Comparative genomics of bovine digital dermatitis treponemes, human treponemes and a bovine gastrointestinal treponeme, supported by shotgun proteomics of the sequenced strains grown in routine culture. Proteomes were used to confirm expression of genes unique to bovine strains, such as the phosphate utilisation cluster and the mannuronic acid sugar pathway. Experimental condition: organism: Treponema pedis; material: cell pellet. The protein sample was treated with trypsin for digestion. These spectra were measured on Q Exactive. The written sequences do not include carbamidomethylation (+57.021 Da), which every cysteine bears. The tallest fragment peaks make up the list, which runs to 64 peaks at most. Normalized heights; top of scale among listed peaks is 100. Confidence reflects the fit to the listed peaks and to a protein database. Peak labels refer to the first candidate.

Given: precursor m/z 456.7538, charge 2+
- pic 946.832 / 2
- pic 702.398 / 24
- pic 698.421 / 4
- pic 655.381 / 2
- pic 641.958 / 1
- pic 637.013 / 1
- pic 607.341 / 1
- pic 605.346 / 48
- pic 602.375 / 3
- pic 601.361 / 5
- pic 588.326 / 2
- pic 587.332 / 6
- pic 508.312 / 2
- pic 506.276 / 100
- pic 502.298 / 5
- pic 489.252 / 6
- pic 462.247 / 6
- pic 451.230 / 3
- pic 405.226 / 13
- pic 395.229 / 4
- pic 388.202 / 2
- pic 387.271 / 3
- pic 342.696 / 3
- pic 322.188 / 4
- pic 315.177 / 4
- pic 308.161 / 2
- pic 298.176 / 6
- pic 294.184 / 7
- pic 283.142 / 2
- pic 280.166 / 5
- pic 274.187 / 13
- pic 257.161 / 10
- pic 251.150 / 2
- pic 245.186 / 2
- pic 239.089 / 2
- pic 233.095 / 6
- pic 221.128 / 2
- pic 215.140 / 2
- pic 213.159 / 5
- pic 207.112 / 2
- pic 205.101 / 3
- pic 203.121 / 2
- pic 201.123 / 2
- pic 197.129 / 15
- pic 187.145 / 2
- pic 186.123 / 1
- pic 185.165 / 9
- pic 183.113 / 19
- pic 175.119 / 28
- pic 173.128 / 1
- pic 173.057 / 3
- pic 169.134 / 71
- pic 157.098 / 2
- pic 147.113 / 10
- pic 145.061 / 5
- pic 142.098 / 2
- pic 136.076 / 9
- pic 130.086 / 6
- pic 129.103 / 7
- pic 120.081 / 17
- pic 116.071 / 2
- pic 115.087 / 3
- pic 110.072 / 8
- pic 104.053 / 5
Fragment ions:
175.12 y1
274.19 y2
405.23 y3
506.28 y4
605.35 y5
702.40 y6
308.16 b3
257.16 y2-NH3
388.20 y3-NH3
489.25 y4-NH3
587.33 y5-H2O
342.70 y6-H2O++
183.11 a2
280.17 a3
169.13 internal-VP-CO
173.13 internal-VT-CO
197.13 internal-VP
201.12 internal-VT
205.10 internal-TM-CO
233.10 internal-TM
298.18 internal-PVT
104.05 M immonium
Match: [Gln->pyro-Glu]-QVPVTMVR (confidence 0.99)
Modified residues: cyclisation to pyroglutamate on the N-terminus
Chemical formula: C40H69N11O11S
Calculated mass: 911.4899 Da
Precursor mass error: +3.5 ppm
Share of listed intensity explained: 70%
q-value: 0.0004
From protein: Coenzyme A disulfide reductase (TPE_2679, S6A585)
Position in protein: 453-460
Measured neutral mass: 911.493 Da
Order not fixed by the main ion series: Q1-V2